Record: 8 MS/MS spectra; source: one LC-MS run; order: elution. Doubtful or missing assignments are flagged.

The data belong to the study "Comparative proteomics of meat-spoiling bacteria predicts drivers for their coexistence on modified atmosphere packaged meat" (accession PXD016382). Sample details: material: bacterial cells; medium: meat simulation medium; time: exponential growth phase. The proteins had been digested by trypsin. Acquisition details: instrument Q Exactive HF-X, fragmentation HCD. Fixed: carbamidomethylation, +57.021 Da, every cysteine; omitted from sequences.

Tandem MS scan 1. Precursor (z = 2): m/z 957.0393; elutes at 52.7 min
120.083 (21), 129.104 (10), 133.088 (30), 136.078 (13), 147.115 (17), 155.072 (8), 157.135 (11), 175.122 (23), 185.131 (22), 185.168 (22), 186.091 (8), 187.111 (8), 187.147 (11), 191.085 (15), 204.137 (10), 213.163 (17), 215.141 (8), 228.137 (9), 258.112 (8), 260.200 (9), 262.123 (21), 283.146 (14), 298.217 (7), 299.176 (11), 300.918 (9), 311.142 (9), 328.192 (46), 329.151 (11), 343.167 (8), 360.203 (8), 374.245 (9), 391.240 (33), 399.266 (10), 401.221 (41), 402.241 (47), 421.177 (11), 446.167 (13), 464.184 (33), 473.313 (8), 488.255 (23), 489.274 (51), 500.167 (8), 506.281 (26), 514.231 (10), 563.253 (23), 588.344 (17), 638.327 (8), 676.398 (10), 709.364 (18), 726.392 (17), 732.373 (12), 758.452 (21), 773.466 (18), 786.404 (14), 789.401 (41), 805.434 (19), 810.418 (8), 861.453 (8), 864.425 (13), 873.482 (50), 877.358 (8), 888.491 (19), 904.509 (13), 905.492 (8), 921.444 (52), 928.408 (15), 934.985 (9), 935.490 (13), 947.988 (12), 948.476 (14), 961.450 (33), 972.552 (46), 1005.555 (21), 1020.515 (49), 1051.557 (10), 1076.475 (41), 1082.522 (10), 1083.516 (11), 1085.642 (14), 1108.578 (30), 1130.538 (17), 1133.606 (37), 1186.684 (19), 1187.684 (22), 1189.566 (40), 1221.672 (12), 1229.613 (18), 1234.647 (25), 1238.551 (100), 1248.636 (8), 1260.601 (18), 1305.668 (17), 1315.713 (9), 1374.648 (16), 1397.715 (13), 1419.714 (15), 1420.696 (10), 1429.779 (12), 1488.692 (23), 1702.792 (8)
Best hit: ALLGQNETIVN[Deamidated]GLVSPTGK picked at isotope +1 - 90%
Modified residues: deamidation on N11
Elemental formula: C83H142N22O29
Calculated mass: 1911.0313 Da
Intensity explained: 26%
Cleavages seen: 13 of 18
Protein: 2-dehydro-3-deoxy-phosphogluconate aldolase (dgaF, A0A1D2LSL6)
Order taken from the database: A1-L2, G4-Q5, N6-E7, G12-L13, P16-T17
Peak assignments: 147.12 = y1 | 204.14 = y2 | 402.24 = y4 | 489.27 = y5 | 588.34 = y6 | 758.45 = y8 | 873.48 = y9 | 972.55 = y10 | 1085.64 = y11 | 1186.68 = y12 | 1429.78 = y14 | 185.13 = b2 | 298.22 = b3 | 726.39 = b7 | 129.10 = y1-18 | 187.11 = y2-17 | 709.36 = b7-17 | 810.42 = b8-17 | 157.14 = a2 | 299.18 = internal LGQ | 328.19 = internal IVN[Deamidated] | 343.17 = internal SPTG | 1187.68 = y12+i

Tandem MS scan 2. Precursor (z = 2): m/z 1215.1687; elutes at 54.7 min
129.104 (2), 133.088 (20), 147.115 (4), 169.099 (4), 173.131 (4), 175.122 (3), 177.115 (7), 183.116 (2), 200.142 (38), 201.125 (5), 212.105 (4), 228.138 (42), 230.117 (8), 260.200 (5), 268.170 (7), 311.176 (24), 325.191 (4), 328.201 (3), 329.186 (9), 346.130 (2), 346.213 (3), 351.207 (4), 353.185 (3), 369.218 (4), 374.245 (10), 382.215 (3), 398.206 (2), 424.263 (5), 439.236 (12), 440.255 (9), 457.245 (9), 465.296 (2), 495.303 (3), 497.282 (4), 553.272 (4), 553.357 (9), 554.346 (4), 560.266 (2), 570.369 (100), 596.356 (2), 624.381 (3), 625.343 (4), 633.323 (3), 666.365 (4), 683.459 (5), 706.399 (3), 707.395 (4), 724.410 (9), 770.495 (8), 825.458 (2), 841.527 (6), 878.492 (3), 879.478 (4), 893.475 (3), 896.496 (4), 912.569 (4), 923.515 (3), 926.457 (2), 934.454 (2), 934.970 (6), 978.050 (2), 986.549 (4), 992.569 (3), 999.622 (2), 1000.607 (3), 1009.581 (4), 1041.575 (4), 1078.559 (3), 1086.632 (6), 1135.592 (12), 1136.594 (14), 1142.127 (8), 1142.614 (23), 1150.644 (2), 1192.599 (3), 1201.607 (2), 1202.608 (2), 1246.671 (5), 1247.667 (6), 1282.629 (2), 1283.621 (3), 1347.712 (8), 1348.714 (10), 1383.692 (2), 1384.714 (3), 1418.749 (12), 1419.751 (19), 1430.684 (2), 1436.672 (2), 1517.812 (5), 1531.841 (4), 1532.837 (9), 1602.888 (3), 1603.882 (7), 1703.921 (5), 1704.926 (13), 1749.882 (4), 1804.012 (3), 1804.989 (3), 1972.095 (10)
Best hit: NITQPAVTAIATCSSAASIPVNLK picked at isotope +2 - 99%
Modified residues: only the fixed ones
Elemental formula: C104H179N29O35S
Calculated mass: 2426.2839 Da
Intensity explained: 66%
Cleavages seen: 19 of 23
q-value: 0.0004
Order taken from the database: N1-I2, P5-A6, P20-V21
Peak assignments: 147.12 = y1 | 260.20 = y2 | 374.25 = y3 | 570.37 = y5 | 683.46 = y6 | 770.50 = y7 | 841.53 = y8 | 912.57 = y9 | 1086.63 = y11 | 1246.67 = y12 | 1347.71 = y13 | 1418.75 = y14 | 1531.84 = y15 | 1602.89 = y16 | 1703.92 = y17 | 228.14 = b2 | 329.19 = b3 | 457.25 = b4 | 625.34 = b6 | 724.41 = b7 | 825.46 = b8 | 896.50 = b9 | 1009.58 = b10 | 129.10 = y1-18 | 311.18 = b3-18 | 439.24 = b4-18 | 706.40 = b7-18 | 878.49 = b9-18 | 879.48 = b9-17 | 200.14 = a2 | 169.10 = internal PA | 173.13 = internal VT-28 | 183.12 = internal VT-18 | 201.13 = internal VT | 212.11 = internal TQ-18 | 230.12 = internal TQ | 268.17 = internal PAV | 369.22 = internal PAVT | 398.21 = internal TQPA | 424.26 = internal IPVN | 440.26 = internal ITQP | 1247.67 = y12+i | 1348.71 = y13+i | 1419.75 = y14+i | 1532.84 = y15+i | 1603.88 = y16+i | 1704.93 = y17+i

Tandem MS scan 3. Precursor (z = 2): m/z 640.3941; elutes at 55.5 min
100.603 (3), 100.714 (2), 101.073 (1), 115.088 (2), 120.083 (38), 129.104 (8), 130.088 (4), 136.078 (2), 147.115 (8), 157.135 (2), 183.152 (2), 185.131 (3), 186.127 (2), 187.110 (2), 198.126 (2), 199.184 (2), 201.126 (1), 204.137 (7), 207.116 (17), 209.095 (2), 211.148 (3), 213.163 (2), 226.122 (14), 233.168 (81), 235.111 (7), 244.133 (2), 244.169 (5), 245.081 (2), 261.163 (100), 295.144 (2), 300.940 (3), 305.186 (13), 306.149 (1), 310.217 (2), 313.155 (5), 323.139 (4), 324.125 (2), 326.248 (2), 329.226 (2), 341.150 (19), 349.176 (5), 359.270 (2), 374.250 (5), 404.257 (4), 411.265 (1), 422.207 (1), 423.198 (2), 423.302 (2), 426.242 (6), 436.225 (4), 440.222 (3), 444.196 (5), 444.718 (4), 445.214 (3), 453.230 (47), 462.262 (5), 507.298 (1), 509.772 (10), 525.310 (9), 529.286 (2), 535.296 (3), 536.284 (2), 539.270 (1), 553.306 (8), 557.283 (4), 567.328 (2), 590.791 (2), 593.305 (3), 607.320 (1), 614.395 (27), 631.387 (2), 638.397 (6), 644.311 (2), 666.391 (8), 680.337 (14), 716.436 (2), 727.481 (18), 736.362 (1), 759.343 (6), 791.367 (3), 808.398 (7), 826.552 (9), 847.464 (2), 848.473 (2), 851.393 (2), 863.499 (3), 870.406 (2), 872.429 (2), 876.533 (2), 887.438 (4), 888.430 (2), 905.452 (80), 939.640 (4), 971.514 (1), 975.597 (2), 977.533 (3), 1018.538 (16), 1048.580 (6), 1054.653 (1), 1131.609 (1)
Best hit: KN[Ammonia-loss]DLVLPLVTGK - 70%
Peak assignments: 147.12 = y1 | 204.14 = y2 | 305.19 = y3 | 404.26 = y4 | 614.40 = y6 | 727.48 = y7 | 826.55 = y8 | 939.64 = y9 | 226.12 = b2 | 341.15 = b3 | 553.31 = b5 | 666.39 = b6 | 876.53 = b8 | 975.60 = b9 | 129.10 = y1-18 | 130.09 = y1-17 | 186.13 = y2-18 | 187.11 = y2-17 | 209.10 = b2-17 | 323.14 = b3-18 | 324.13 = b3-17 | 436.23 = b4-18 | 535.30 = b5-18 | 536.28 = b5-17 | 198.13 = a2 | 313.16 = a3 | 525.31 = a5 | 638.40 = a6 | 631.39 = prec-18(2+) | 310.22 = internal VLP | 326.25 = internal LVL | 411.27 = internal PLVT | 423.30 = internal LVLP

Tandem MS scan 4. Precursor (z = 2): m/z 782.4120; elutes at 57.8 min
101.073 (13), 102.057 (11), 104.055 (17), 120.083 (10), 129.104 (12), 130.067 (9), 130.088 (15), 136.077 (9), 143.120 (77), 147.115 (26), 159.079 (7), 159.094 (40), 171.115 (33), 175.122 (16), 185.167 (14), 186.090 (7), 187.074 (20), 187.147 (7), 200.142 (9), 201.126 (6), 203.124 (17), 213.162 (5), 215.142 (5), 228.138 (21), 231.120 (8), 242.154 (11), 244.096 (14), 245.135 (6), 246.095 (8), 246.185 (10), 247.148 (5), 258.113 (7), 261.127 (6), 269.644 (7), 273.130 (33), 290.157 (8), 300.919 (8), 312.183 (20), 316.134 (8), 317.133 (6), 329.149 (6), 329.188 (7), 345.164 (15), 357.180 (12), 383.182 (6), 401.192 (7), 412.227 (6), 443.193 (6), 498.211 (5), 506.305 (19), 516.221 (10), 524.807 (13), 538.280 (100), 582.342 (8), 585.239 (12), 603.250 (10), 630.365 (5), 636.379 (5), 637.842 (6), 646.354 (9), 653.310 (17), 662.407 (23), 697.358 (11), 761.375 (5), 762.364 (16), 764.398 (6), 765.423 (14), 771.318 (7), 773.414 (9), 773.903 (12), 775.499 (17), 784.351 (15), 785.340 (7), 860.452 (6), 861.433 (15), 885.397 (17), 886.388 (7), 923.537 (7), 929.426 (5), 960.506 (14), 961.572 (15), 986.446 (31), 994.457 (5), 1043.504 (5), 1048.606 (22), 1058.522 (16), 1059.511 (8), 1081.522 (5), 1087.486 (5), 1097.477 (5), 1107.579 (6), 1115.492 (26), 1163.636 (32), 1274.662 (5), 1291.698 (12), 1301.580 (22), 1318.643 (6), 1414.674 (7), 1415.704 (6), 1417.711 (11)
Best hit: [Formyl]-MLQDSWIRPYVK - 60%
Peak assignments: 147.12 = y1 | 246.19 = y2 | 506.31 = y4 | 662.41 = y5 | 775.50 = y6 | 961.57 = y7 | 1048.61 = y8 | 524.81 = y8(2+) | 1163.64 = y9 | 1291.70 = y10 | 646.35 = y10(2+) | 273.13 = b2 | 401.19 = b3 | 516.22 = b4 | 603.25 = b5 | 1058.52 = b8 | 1318.64 = b10 | 1417.71 = b11 | 129.10 = y1-18 | 130.09 = y1-17 | 1274.66 = y10-17 | 637.84 = y10-17(2+) | 383.18 = b3-18 | 498.21 = b4-18 | 585.24 = b5-18 | 771.32 = b6-18 | 885.40 = b7-17 | 245.14 = a2 | 773.41 = prec-18(2+) | 773.90 = prec-17(2+) | 357.18 = internal LQD | 101.07 = immonium Q | 104.06 = immonium M | 136.08 = immonium Y | 159.09 = immonium W

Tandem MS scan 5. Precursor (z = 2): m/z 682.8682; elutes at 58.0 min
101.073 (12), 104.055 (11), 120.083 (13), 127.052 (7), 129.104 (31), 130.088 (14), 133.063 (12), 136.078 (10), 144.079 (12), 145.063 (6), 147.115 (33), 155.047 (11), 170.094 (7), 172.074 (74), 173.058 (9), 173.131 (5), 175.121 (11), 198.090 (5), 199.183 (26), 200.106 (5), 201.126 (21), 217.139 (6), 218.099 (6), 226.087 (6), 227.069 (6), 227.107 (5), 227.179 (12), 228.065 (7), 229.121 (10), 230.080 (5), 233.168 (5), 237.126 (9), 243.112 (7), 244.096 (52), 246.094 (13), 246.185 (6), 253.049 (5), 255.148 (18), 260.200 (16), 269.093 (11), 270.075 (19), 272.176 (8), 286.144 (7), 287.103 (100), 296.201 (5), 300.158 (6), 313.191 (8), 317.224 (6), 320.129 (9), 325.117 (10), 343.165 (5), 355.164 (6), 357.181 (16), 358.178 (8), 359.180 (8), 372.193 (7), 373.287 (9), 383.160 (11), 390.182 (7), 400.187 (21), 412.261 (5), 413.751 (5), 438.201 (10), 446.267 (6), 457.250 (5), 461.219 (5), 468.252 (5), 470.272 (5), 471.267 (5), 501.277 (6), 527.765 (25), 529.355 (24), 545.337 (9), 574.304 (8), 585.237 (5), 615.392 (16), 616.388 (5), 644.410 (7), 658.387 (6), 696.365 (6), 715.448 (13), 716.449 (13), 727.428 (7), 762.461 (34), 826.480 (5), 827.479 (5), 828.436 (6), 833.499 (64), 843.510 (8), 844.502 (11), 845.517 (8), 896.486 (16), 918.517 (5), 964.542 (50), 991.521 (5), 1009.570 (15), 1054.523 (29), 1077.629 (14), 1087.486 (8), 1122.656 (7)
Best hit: NGDLMAFNQLLK picked at isotope +1 - 99%
Modified residues: none
Elemental formula: C60H98N16O18S
Calculated mass: 1362.6966 Da
Intensity explained: 53%
Cleavages seen: 9 of 11
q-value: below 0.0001
Order taken from the database: N1-G2, N8-Q9
Peak assignments: 147.12 = y1 | 260.20 = y2 | 373.29 = y3 | 615.39 = y5 | 762.46 = y6 | 833.50 = y7 | 964.54 = y8 | 1077.63 = y9 | 172.07 = b2 | 287.10 = b3 | 400.19 = b4 | 129.10 = y1-18 | 130.09 = y1-17 | 155.05 = b2-17 | 269.09 = b3-18 | 270.08 = b3-17 | 383.16 = b4-17 | 585.24 = b6-17 | 144.08 = a2 | 372.19 = a4 | 145.06 = internal GD-28 | 173.06 = internal GD | 199.18 = internal LL-28 | 201.13 = internal DL-28 | 227.18 = internal LL | 229.12 = internal DL | 243.11 = internal NQ | 286.14 = internal GDL | 390.18 = internal FNQ | 461.22 = internal AFNQ | 101.07 = immonium Q | 104.06 = immonium M | 120.08 = immonium F

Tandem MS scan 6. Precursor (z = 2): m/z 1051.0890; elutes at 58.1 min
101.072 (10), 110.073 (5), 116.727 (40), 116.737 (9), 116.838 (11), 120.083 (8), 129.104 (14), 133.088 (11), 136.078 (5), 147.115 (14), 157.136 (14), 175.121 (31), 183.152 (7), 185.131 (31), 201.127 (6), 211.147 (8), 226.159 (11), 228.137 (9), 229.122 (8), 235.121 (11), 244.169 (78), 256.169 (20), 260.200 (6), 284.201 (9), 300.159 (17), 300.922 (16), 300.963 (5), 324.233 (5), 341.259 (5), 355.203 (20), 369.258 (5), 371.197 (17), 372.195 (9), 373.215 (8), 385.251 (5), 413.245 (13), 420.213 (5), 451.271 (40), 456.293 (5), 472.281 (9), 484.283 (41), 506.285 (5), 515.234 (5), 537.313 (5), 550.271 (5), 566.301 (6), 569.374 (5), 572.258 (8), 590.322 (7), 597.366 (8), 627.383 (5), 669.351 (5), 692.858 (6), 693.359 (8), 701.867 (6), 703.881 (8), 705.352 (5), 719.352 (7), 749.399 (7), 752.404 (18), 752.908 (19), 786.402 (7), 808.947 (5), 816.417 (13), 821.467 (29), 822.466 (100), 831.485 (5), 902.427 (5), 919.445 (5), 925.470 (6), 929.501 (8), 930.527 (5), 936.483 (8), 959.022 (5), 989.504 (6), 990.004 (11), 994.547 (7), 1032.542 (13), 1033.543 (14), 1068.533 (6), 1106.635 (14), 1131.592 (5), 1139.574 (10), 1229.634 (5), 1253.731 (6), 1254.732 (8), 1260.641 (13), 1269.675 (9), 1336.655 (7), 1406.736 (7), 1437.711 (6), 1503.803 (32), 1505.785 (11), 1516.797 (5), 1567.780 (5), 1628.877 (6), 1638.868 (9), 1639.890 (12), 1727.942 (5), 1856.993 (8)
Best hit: ALALDLPHYSAYSLIVEPK picked at isotope +1 - 99%
Modified residues: none
Elemental formula: C99H154N22O28
Calculated mass: 2099.1303 Da
Intensity explained: 42%
Cleavages seen: 13 of 18
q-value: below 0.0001
Protein: Heme chaperone HemW (hemN, A0A1D2LDX4)
Order taken from the database: A1-L2, S10-S13
Peak assignments: 147.12 = y1 | 244.17 = y2 | 373.22 = y3 | 472.28 = y4 | 1106.64 = y10 | 1269.68 = y11 | 1406.74 = y12 | 703.88 = y12(2+) | 1503.80 = y13 | 752.40 = y13(2+) | 808.95 = y14(2+) | 185.13 = b2 | 256.17 = b3 | 369.26 = b4 | 484.28 = b5 | 597.37 = b6 | 831.49 = b8 | 994.55 = b9 | 701.87 = b13(2+) | 1628.88 = b15 | 1727.94 = b16 | 1856.99 = b17 | 129.10 = y1-18 | 226.16 = y2-18 | 355.20 = y3-18 | 930.53 = y8-18 | 692.86 = b13-18(2+) | 749.40 = b14-18(2+) | 157.14 = a2 | 341.26 = a4 | 569.37 = a6 | 300.16 = internal ALD | 413.25 = internal LALD | 110.07 = immonium H | 136.08 = immonium Y | 693.36 = b13-18(2+)+i | 752.91 = y13(2+)+i

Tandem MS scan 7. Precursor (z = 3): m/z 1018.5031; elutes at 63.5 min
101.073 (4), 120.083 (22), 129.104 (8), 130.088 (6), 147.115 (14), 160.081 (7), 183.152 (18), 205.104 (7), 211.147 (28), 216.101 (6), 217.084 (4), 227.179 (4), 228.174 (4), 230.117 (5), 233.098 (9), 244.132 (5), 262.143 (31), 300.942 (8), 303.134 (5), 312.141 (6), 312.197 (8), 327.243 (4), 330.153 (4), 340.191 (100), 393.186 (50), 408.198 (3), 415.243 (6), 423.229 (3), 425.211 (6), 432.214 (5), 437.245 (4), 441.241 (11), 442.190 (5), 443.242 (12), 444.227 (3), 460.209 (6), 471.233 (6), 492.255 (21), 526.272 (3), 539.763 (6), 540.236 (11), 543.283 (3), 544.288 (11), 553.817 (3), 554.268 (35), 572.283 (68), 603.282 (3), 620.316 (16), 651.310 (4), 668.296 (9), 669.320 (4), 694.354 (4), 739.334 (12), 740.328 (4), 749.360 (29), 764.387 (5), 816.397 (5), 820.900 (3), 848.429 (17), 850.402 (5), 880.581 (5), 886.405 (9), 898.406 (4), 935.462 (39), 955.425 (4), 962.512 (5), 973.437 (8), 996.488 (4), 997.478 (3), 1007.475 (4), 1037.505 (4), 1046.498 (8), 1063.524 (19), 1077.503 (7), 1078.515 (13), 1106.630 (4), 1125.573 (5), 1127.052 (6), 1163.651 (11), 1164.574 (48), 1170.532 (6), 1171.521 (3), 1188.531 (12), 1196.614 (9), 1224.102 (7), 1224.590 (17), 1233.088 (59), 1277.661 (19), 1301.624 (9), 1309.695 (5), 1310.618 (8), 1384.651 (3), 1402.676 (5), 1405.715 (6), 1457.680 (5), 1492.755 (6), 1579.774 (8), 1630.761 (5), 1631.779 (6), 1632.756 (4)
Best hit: MTPLEP[Oxidation]PTEDQAFSSQLTQSVEQVMDK picked at isotope +1 - 45% / MTPLEPP[Oxidation]TEDQAFSSQLTQSVEQVMDK picked at isotope +1 - 40%
Too few site-determining ions to place the modification firmly.
Protein: DEAD-box ATP-dependent RNA helicase CshA (cshA, A0A2X0QDV6)
Peak assignments, assuming the first: 147.12 = y1 | 262.14 = y2 | 393.19 = y3 | 492.26 = y4 | 620.32 = y5 | 749.36 = y6 | 848.43 = y7 | 935.46 = y8 | 1063.52 = y9 | 1164.57 = y10 | 1277.66 = y11 | 1405.72 = y12 | 1492.76 = y13 | 1579.77 = y14 | 233.10 = b2 | 330.15 = b3 | 443.24 = b4 | 572.28 = b5 | 129.10 = y1-18 | 130.09 = y1-17 | 244.13 = y2-18 | 1046.50 = y9-17 | 694.35 = y12-18(2+) | 312.14 = b3-18 | 554.27 = b5-18 | 205.10 = a2 | 415.24 = a4 | 544.29 = a5 | 183.15 = internal PL-28 | 211.15 = internal PL | 216.10 = internal SQ | 230.12 = internal TQ | 303.13 = internal SSQ | 312.20 = internal TPL | 340.19 = internal PLE | 441.24 = internal TPLE | 101.07 = immonium Q | 120.08 = immonium F

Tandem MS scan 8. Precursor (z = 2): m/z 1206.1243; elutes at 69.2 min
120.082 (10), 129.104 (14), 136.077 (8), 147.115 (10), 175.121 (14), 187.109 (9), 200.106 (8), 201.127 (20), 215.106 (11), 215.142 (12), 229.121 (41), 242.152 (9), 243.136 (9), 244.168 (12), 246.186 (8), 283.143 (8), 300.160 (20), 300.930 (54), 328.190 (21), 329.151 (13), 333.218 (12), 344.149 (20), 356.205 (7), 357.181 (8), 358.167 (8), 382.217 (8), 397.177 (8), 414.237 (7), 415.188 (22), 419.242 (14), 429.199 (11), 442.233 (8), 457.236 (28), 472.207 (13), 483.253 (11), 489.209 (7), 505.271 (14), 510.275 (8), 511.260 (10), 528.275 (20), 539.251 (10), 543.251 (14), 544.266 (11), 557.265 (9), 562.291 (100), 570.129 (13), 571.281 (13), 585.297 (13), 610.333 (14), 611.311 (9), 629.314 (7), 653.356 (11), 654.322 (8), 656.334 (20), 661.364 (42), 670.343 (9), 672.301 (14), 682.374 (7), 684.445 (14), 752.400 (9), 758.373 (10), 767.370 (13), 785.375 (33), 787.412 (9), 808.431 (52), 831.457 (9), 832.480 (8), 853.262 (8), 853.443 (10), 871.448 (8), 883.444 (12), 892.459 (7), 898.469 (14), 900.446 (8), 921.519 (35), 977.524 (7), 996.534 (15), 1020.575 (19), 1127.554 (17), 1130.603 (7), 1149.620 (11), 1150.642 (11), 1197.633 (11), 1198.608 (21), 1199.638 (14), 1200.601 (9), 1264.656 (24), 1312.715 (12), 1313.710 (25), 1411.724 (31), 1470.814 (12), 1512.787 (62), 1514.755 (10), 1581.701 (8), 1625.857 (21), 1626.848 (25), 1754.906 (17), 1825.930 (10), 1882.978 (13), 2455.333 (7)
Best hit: LDVEAGAEITFDEVLFVGGDSVK picked at isotope +1 - 99%
Modified residues: none
Elemental formula: C108H168N24O38
Calculated mass: 2409.1951 Da
Intensity explained: 57%
Cleavages seen: 20 of 22
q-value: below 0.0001
Protein: Large ribosomal subunit protein bL21 (rplU, A0A1D2K1D8)
Order taken from the database: L1-D2, G19-D20
Peak assignments: 147.12 = y1 | 246.19 = y2 | 333.22 = y3 | 505.27 = y5 | 562.29 = y6 | 661.36 = y7 | 808.43 = y8 | 921.52 = y9 | 1020.58 = y10 | 1149.62 = y11 | 1264.66 = y12 | 1411.72 = y13 | 1512.79 = y14 | 1625.86 = y15 | 1754.91 = y16 | 1825.93 = y17 | 1882.98 = y18 | 977.52 = y19(2+) | 229.12 = b2 | 328.19 = b3 | 457.24 = b4 | 528.28 = b5 | 585.30 = b6 | 656.33 = b7 | 785.38 = b8 | 898.47 = b9 | 129.10 = y1-18 | 767.37 = b8-18 | 201.13 = a2 | 187.11 = internal SV | 200.11 = internal AGA | 215.11 = internal DV | 215.14 = internal IT | 243.14 = internal EI | 300.16 = internal VEA | 329.15 = internal EAGA | 344.15 = internal DVE | 357.18 = internal VEAG | 415.19 = internal DVEA | 120.08 = immonium F | 1626.85 = y15+i